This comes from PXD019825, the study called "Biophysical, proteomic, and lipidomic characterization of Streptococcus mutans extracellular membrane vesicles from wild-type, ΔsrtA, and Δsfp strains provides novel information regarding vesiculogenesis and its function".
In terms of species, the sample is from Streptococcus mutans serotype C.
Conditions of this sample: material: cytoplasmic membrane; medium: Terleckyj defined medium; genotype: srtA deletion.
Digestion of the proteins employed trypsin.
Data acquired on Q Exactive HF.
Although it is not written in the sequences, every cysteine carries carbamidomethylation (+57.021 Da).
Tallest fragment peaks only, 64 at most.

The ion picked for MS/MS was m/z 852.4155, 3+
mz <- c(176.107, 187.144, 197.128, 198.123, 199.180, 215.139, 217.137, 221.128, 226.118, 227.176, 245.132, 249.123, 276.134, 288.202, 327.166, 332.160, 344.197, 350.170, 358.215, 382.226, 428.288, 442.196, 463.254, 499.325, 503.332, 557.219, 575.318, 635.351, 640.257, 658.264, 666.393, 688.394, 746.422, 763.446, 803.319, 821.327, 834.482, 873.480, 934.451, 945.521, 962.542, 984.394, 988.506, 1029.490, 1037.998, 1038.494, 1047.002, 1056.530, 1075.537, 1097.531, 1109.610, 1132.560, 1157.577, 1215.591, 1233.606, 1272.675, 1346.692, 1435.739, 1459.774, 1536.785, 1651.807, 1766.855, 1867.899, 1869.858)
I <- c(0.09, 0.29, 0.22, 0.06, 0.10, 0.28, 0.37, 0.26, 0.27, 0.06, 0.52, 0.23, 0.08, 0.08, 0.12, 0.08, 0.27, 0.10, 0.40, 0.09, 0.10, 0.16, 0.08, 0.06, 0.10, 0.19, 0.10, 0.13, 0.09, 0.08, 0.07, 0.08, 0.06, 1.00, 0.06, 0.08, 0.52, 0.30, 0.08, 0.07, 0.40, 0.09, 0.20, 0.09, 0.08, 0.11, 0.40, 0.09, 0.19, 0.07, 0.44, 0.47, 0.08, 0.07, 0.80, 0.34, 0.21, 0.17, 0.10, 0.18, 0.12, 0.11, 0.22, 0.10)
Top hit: ITFTPQTDDTYYFQAPYSLRK
Match confidence: 90%
Modifications: none | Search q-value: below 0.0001 | From protein: YfhO family protein (IGS65_007125, A0AAX1K1T0) | Protein positions: 775-795 | Species: Streptococcus mutans | Order taken from the database: I1-T2, P5-Q6, T7-D8, S18-K21
Fragment matches: y4 at 503.332; y5 at 666.393; y6 at 763.446; y6++ at 382.226; y7 at 834.482; y8 at 962.542; y9 at 1109.610; y10 at 1272.675; y11 at 1435.739; y12 at 1536.785; y13 at 1651.807; y15 at 1867.899; y15++ at 934.451; y17++ at 1047.002; y18++ at 1097.531; b2 at 215.139; b4 at 463.254; y6-NH3 at 746.422; y8-NH3 at 945.521; y17-H2O++ at 1037.998; y17-NH3++ at 1038.494; b2-H2O at 197.128; b3-H2O at 344.197; a2 at 187.144; internal PQ-CO at 198.123; internal TF-CO at 221.128; internal PQ at 226.118; internal TF at 249.123; internal FQ at 276.134; internal TPQ at 327.166; internal APY at 332.160; internal TFT at 350.170; internal PQTD at 442.196; internal PQTDD at 557.219; internal PQTDDT at 658.264